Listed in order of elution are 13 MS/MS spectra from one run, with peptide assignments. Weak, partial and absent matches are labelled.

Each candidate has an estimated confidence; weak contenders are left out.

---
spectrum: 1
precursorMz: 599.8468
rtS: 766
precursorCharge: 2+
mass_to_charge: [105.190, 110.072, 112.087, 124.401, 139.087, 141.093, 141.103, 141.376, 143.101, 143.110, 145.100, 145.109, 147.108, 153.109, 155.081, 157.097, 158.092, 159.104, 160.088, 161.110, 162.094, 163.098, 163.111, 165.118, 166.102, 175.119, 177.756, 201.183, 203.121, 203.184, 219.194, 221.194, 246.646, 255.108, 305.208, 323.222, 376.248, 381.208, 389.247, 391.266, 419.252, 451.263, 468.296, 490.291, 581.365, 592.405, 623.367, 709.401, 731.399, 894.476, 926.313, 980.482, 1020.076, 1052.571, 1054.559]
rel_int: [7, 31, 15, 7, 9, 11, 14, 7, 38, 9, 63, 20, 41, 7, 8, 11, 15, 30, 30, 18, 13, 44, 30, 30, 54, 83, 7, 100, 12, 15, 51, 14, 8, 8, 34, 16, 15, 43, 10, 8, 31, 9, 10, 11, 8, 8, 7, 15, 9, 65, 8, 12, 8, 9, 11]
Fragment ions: none made
Best match: none found
Measured neutral mass: 1197.679 Da

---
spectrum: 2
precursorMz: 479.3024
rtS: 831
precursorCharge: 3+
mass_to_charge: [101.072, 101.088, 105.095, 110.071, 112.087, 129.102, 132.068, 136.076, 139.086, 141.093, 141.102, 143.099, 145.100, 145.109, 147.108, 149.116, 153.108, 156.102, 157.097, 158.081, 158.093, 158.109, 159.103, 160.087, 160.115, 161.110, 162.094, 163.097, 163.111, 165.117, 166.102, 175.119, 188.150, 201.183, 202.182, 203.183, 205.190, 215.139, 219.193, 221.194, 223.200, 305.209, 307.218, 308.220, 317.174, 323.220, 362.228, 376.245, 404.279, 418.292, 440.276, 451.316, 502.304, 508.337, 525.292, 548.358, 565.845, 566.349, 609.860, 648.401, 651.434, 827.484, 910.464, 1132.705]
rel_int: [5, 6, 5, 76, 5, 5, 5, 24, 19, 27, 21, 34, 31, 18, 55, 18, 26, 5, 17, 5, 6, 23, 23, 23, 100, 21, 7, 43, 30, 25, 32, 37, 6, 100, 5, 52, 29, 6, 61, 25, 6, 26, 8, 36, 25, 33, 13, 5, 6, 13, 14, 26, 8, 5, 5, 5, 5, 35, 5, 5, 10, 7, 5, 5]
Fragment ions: none made
Best match: none found
Measured neutral mass: 1434.885 Da

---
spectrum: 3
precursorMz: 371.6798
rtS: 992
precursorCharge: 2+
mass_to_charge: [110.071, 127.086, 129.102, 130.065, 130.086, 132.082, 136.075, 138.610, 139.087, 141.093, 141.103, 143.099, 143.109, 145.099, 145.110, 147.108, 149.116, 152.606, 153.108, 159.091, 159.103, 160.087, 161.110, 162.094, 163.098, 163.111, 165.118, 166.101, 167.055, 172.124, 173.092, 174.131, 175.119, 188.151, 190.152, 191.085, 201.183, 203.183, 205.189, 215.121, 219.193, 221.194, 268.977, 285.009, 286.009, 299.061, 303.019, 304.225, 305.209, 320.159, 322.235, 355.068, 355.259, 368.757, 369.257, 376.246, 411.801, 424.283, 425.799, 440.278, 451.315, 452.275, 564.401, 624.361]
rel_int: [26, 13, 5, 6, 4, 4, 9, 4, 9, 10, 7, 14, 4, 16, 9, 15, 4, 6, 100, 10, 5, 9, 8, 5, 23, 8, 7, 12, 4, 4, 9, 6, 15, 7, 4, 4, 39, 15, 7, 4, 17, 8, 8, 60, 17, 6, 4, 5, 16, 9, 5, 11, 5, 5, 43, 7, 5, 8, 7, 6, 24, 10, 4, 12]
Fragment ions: none made
Best match: no reliable match
Measured neutral mass: 741.345 Da

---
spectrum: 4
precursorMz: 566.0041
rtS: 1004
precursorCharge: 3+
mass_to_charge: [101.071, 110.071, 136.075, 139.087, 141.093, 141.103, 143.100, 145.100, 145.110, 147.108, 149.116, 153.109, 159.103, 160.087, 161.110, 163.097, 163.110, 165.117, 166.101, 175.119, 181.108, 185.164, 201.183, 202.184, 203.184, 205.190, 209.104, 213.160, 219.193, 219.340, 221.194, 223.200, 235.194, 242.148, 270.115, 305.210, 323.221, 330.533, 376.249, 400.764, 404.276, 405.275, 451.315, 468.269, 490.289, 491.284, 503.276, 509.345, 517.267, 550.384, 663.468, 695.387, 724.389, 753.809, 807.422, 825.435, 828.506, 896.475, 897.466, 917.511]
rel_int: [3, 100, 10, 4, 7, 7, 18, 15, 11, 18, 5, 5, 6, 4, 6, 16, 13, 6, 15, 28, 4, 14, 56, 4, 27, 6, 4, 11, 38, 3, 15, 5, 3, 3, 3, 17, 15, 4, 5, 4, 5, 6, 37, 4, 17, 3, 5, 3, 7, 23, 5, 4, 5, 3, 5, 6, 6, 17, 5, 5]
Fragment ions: 451.315: y1+ +K[+304.2054]; 550.384: y2+ +V; 663.468: y3+ +L; 400.764: y4++ +H; 490.289: b2+ +[+304.2054]-GQ; 724.389: b4+ +YA; 825.435: b5+ +T; 896.475: b6+ +A; 517.267: b7++ +H; 807.422: b5-H2O+; 101.071: imm Q; 110.071: imm H; 136.075: imm Y; 305.210: intact tag
Best match: [+304.2054]-GQYATAHLVK[+304.2054]
Match confidence: 95%
Modifications: an iTRAQ 8-plex tag on the N-terminus and an iTRAQ 8-plex tag on K10 | Calculated mass: 1694.9929 Da | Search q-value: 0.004 | Measured neutral mass: 1694.990 Da

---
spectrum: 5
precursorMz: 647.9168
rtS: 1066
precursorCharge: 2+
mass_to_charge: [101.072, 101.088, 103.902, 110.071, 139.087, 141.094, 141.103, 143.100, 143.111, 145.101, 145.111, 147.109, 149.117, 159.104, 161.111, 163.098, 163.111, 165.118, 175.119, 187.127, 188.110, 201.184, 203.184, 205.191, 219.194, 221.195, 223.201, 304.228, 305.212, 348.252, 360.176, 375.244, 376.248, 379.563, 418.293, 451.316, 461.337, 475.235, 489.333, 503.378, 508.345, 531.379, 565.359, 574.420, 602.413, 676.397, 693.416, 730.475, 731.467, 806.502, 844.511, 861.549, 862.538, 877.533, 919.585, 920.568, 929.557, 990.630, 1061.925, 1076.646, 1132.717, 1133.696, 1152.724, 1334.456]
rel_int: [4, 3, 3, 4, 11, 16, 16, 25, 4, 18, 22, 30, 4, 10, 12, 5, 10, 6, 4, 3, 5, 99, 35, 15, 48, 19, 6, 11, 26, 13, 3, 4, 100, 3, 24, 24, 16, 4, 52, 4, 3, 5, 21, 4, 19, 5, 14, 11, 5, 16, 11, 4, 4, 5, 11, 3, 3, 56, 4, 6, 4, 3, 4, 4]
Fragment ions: 451.316: y1+ +K[+304.2054]; 508.345: y2+ +G; 565.359: y3+ +G; 693.416: y4+ +Q; 806.502: y5+ +L; 919.585: y6+ +L; 376.248: b1+ +[+304.2054]-A; 489.333: b2+ +L; 602.413: b3+ +L; 730.475: b4+ +Q; 844.511: b6+ +GG; 676.397: y4-NH3+; 348.252: a1+; 461.337: a2+; 574.420: a3+; 101.072: imm Q; 305.212: intact tag
Best match: [+304.2054]-ALLQGGK[+304.2054]
Match confidence: 90%
Modifications: an iTRAQ 8-plex tag on the N-terminus and an iTRAQ 8-plex tag on K7 | Calculated mass: 1293.8230 Da | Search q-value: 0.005 | Measured neutral mass: 1293.819 Da

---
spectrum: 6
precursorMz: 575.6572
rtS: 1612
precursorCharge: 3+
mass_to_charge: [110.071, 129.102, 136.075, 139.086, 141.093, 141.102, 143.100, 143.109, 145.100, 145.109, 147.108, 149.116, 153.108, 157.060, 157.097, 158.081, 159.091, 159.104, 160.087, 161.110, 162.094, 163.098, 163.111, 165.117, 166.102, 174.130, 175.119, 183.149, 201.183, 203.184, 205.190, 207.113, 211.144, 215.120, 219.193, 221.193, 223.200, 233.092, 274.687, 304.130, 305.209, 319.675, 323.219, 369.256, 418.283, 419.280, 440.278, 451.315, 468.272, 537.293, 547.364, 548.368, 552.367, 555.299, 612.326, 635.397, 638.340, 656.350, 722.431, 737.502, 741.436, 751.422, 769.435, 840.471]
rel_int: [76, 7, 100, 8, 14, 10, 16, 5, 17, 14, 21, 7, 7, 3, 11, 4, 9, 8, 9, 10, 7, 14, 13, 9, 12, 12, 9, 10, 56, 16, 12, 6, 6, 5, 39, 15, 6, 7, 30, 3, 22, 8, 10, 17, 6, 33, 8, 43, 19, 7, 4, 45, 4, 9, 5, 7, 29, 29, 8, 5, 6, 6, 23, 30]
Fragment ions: 451.315: y1+ +K[+304.2054]; 548.368: y2+ +P; 274.687: y2++; 635.397: y3+ +S; 722.431: y4+ +S; 468.272: b1+ +[+304.2054]-Y; 555.299: b2+ +S; 656.350: b3+ +T; 769.435: b4+ +L; 840.471: b5+ +A; 537.293: b2-H2O+; 638.340: b3-H2O+; 751.422: b4-H2O+; 440.278: a1+; 741.436: a4+; 136.075: imm Y; 305.209: intact tag
Best match: [+304.2054]-YSTLAYSSPK[+304.2054]
Match confidence: 99%
Modifications: an iTRAQ 8-plex tag on the N-terminus and an iTRAQ 8-plex tag on K10 | Calculated mass: 1723.9606 Da | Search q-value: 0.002 | Measured neutral mass: 1723.950 Da

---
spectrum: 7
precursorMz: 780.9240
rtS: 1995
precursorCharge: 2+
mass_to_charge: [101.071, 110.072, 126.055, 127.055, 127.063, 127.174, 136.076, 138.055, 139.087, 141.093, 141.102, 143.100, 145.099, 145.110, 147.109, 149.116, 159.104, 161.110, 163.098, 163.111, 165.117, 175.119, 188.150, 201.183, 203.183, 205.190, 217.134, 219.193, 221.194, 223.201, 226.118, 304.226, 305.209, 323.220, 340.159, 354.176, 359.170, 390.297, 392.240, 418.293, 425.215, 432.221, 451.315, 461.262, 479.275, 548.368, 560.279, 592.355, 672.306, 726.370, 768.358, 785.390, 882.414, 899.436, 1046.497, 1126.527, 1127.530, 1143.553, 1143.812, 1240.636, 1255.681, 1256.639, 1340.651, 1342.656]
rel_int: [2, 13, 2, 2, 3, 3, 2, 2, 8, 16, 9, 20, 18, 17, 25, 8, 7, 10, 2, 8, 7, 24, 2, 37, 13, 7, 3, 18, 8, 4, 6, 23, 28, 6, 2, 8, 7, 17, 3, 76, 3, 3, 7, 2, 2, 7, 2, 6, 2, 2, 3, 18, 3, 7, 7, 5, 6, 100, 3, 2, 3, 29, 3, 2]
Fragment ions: 175.119: y1+ +R; 432.221: y4+ +AGE; 560.279: y5+ +Q; 785.390: y7+ +PQ; 899.436: y8+ +N; 1046.497: y9+ +F; 1143.553: y10+ +P; 418.293: b1+ +[+304.2054]-L; 768.358: y7-NH3+; 882.414: y8-NH3+; 1126.527: y10-NH3+; 390.297: a1+; 340.159: int NPQ; 354.176: int PQQ; 359.170: int PFN; 425.215: int PQQA; 101.071: imm Q; 1127.530: y10-NH3+ 13C
Best match: [+304.2054]-LPFNPQQAGER
Match confidence: 95%
Modifications: an iTRAQ 8-plex tag on the N-terminus | Calculated mass: 1559.8363 Da | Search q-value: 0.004 | Measured neutral mass: 1559.833 Da

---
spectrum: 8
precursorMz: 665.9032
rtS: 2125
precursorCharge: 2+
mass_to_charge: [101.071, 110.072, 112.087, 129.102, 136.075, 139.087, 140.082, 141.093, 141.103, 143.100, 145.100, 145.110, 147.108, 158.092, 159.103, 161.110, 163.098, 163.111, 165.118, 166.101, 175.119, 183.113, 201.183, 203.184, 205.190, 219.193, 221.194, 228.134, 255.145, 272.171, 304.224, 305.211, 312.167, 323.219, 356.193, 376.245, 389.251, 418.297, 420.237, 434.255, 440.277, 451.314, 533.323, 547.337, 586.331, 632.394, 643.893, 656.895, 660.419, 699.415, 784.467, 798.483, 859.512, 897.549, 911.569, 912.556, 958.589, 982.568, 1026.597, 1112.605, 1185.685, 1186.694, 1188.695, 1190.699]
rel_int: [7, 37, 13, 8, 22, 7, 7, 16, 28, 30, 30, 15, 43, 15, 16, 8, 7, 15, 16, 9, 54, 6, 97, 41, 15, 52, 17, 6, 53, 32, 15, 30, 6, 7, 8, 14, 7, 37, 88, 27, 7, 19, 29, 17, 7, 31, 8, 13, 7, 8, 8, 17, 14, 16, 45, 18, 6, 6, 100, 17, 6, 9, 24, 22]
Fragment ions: 175.119: y1+ +R; 272.171: y2+ +P; 586.331: y5+ +NVT; 699.415: y6+ +L; 798.483: y7+ +V; 911.569: y8+ +I; 420.237: b1+ +[+304.2054]-D; 533.323: b2+ +I; 632.394: b3+ +V; 859.512: b5+ +LN; 958.589: b6+ +V; 158.092: y1-NH3+; 255.145: y2-NH3+; 356.193: y3-NH3+; 228.134: y4-NH3++; 656.895: precursor-H2O++; 112.087: imm R-NH3; 305.211: intact tag
Best match: [+304.2054]-DIVLNVTPR
Match confidence: 98%
Modifications: an iTRAQ 8-plex tag on the N-terminus | Calculated mass: 1329.7923 Da | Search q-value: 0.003 | Measured neutral mass: 1329.792 Da

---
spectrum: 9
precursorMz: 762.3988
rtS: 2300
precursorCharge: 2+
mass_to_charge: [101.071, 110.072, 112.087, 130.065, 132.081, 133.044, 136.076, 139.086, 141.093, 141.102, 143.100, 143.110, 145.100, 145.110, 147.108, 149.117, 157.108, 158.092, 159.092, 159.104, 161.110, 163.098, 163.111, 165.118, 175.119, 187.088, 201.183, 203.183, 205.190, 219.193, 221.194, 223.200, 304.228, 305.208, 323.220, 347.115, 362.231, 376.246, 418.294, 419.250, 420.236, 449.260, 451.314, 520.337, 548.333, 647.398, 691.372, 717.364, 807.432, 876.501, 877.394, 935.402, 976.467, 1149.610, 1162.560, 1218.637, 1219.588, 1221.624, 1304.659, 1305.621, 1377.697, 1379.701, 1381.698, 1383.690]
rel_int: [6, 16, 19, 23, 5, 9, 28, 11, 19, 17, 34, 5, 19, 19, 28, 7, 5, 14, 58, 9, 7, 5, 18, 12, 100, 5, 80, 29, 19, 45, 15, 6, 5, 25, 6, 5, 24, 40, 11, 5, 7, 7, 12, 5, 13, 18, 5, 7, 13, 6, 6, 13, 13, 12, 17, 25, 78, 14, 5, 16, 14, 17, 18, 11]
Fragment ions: 175.119: y1+ +R; 717.364: y5+; 877.394: y6+ +C[+57.0215]; 976.467: y7+ +V; 1162.560: y9+ +SV; 362.231: b1+ +[+304.2054]-G; 449.260: b2+ +S; 548.333: b3+ +V; 647.398: b4+ +V; 807.432: b5+ +C[+57.0215]; 157.108: y1-H2O+; 158.092: y1-NH3+; 520.337: a3+; 101.071: imm Q; 112.087: imm R-NH3; 133.044: imm C(cam); 159.092: imm W
Best match: [+304.2054]-GSVVC[+57.0215]WQLDR
Match confidence: 85%
Modifications: an iTRAQ 8-plex tag on the N-terminus and carbamidomethylation on C5 | Calculated mass: 1522.7869 Da | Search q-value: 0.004 | Measured neutral mass: 1522.783 Da

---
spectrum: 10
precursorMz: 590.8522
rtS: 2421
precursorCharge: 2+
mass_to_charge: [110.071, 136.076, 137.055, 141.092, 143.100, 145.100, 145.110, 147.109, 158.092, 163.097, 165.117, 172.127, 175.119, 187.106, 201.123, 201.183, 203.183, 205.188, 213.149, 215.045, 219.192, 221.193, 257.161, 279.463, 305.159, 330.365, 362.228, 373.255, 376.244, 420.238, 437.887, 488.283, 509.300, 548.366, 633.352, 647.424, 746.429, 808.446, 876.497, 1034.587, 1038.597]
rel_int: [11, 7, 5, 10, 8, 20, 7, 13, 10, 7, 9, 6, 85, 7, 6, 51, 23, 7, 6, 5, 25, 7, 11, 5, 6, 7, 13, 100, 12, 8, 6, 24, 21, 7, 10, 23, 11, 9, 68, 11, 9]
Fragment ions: none made
Best match: no peptide assigned
Measured neutral mass: 1179.690 Da

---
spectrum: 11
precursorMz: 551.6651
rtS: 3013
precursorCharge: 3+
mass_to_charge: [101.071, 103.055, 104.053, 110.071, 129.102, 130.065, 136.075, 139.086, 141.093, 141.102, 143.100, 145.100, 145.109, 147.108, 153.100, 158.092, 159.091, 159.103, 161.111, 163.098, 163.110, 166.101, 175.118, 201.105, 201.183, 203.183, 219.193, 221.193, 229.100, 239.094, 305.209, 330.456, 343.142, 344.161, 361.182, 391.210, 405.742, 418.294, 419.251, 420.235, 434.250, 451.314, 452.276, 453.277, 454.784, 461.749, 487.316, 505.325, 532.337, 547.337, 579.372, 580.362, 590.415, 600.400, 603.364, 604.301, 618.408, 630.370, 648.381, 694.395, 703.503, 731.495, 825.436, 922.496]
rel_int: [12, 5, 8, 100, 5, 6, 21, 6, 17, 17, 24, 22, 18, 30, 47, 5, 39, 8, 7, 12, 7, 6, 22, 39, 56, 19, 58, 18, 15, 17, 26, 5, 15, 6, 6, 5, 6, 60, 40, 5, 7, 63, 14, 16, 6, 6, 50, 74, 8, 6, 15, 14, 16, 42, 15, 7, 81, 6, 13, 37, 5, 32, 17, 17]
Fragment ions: 451.314: y1+ +K[+304.2054]; 580.362: y2+ +E; 694.395: y3+ +N; 825.436: y4+ +M; 922.496: y5+ +P; 461.749: y5++; 418.294: b1+ +[+304.2054]-L; 505.325: b2+ +S; 618.408: b3+ +L; 731.495: b4+ +I; 487.316: b2-H2O+; 600.400: b3-H2O+; 590.415: a3+; 343.142: int PMN; 104.053: imm M; 305.209: intact tag
Best match: [+304.2054]-LSLIPMNEK[+304.2054]
Match confidence: 99%
Modifications: an iTRAQ 8-plex tag on the N-terminus and an iTRAQ 8-plex tag on K9 | Calculated mass: 1651.9792 Da | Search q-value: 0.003 | Measured neutral mass: 1651.973 Da

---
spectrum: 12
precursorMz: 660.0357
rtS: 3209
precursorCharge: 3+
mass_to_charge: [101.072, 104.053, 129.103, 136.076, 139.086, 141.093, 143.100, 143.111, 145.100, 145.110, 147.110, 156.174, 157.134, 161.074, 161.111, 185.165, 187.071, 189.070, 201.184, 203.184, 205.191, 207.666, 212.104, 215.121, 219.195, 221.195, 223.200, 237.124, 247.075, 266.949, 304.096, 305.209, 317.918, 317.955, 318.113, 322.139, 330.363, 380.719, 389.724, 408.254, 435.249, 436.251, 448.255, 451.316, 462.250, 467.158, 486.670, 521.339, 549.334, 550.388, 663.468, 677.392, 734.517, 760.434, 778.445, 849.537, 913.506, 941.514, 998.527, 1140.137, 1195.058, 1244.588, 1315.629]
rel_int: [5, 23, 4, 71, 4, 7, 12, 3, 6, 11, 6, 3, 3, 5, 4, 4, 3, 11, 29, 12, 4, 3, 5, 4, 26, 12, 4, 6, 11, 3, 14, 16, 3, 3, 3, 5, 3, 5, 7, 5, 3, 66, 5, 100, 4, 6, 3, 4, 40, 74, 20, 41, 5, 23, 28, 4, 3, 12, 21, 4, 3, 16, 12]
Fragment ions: none made
Best match: unassigned
Measured neutral mass: 1977.085 Da

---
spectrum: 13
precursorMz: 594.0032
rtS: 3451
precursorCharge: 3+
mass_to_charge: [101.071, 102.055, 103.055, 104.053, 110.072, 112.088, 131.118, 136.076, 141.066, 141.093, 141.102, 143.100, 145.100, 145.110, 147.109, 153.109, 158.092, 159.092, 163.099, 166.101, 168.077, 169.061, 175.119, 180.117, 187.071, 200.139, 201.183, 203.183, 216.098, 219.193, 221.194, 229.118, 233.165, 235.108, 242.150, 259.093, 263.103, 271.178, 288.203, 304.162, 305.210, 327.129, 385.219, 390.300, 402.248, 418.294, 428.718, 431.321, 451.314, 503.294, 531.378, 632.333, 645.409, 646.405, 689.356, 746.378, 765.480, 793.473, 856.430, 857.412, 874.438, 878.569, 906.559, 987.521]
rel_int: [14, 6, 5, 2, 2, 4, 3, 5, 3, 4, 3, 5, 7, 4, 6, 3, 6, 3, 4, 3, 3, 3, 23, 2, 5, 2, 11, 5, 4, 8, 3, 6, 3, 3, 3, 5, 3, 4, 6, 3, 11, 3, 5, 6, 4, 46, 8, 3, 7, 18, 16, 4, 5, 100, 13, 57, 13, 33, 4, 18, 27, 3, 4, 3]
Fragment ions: 175.119: y1+ +R; 288.203: y2+ +L; 402.248: y3+ +N; 503.294: y4+ +T; 632.333: y5+ +E; 689.356: y6+ +G; 746.378: y7+ +G; 874.438: y8+ +Q; 987.521: y9+ +L; 418.294: b1+ +[+304.2054]-L; 531.378: b2+ +I; 646.405: b3+ +D; 793.473: b4+ +F; 906.559: b5+ +L; 158.092: y1-NH3+; 271.178: y2-NH3+; 385.219: y3-NH3+; 856.430: y8-H2O+; 857.412: y8-NH3+; 428.718: y8-H2O++; 390.300: a1+; 765.480: a4+; 878.569: a5+; 169.061: int GE-H2O; 187.071: int GE; 216.098: int TN; 229.118: int ID; 235.108: int DF-CO; 242.150: int LQ; 263.103: int DF; 101.071: imm Q; 102.055: imm E; 112.088: imm R-NH3; 305.210: intact tag
Best match: [+304.2054]-LIDFLQGGETNLR
Match confidence: 99%
Modifications: an iTRAQ 8-plex tag on the N-terminus | Calculated mass: 1778.9834 Da | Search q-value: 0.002 | Measured neutral mass: 1778.988 Da

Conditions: The sample was prepared from Prorocentrum donghaiense. Sample conditions: material: cells; medium: K medium in filtered seawater (30 psu); itraq mix: 19, 22, 25 and 28 °C, two biological replicates each. Peptides were produced with trypsin as the protease. MS2 spectra: HCD, acquired on Q Exactive.